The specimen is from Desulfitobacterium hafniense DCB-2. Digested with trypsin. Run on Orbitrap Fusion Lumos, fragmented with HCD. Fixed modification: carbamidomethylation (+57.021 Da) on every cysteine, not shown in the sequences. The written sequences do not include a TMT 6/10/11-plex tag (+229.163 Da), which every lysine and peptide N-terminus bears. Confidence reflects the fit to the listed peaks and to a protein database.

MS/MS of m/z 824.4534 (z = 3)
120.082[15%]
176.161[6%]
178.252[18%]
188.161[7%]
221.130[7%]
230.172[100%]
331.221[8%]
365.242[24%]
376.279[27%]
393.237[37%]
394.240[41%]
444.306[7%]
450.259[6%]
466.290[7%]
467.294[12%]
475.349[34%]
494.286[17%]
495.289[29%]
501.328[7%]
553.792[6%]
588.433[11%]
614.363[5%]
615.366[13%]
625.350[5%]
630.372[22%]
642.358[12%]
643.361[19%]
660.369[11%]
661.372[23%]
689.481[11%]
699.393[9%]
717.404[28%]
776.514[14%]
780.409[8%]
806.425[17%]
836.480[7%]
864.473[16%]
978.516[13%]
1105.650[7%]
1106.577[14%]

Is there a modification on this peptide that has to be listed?
Yes, as follows: oxidation on M9.

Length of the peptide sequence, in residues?
Number of residues: 18.

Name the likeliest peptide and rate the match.
- TLGESFNQM[Oxidation]INSQSTIVK	secure, 99%

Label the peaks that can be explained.
immonium F: 120.082
tag ion: 230.172
b(1): 331.221
y(1): 376.279
b(2): 444.306
y(2): 475.349
b(3): 501.328
y(3): 588.433
b(4): 630.372
y(4): 689.481
b(5)-H2O: 699.393
b(5): 717.404
y(5): 776.514
a(6): 836.480
b(6): 864.473
b(7): 978.516
y(8): 1105.650
b(8): 1106.577

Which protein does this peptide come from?
Methyl-accepting chemotaxis sensory transducer with Cache sensor (Dhaf_3311, B8G2H9), residues 368 to 385.

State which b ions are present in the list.
b1, b2, b3, b4, b5, b6, b7 and b8.

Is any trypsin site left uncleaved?
There are none.